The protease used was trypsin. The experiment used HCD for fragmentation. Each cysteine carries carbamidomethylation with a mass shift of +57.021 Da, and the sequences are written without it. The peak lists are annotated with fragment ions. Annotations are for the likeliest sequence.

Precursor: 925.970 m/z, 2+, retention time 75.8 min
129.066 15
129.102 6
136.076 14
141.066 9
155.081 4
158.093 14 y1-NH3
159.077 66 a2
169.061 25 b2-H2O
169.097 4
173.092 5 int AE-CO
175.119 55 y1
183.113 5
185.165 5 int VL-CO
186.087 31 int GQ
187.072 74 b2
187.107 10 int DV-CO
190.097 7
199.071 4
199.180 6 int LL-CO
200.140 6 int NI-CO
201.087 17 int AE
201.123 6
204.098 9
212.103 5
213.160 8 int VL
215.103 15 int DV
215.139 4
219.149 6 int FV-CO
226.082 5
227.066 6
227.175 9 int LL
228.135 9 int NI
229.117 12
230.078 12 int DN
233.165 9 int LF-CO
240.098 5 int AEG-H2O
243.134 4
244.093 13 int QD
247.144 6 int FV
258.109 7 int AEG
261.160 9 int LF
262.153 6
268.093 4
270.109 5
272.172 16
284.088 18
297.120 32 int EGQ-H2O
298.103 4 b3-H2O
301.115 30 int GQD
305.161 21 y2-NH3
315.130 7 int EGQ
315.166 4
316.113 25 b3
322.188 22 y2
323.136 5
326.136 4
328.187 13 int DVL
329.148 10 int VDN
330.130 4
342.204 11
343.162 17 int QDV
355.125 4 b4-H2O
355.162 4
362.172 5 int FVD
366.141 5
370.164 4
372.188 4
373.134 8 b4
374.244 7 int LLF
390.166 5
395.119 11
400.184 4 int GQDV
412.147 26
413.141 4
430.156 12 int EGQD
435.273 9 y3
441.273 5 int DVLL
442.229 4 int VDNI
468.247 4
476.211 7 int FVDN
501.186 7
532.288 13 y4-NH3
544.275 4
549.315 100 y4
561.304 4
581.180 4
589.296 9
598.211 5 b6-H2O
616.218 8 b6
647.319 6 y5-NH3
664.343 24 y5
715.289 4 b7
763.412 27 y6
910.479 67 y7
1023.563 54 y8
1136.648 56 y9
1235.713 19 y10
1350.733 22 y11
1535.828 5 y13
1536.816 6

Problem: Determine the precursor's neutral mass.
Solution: It comes to 1849.925 Da, via (m/z − 1.00728) × 2.

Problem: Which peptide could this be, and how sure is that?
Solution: {"DAEGQDVLLFVDNIFR": "almost certain"}

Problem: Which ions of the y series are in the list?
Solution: y1, y2, y3, y4, y5, y6, y7, y8, y9, y10, y11 and y13.

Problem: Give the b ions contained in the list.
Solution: b2, b3, b4, b6 and b7.

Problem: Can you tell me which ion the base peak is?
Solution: You are looking at y4 at m/z 549.315, which corresponds to the last 4 residues (NIFR), charge 1+.